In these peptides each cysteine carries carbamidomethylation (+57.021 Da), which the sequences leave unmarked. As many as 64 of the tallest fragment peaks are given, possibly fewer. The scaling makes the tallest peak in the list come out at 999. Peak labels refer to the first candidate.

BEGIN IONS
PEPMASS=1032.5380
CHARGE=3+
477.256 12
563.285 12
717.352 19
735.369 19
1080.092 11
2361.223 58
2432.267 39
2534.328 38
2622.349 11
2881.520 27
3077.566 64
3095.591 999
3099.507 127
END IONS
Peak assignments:
1080.09  y18^2+
2361.22  y20 +SD
2432.27  y21 +A
563.29  b5
735.37  b7 +TA
717.35  b7-H2O
3095.59  p
Peptide call: SQIFSTASDNQPTVTIK(hib)VYEGERPLTK (prob. 0.25)
Observed mass: 3094.592 Da

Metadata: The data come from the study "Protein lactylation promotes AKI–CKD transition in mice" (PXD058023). Organism of origin: Mus musculus. The sample: material: kidney. Digestion: trypsin. Analysis was carried out on timsTOF Pro. Fragments with a clear isotope pattern were recalculated as singly charged ions.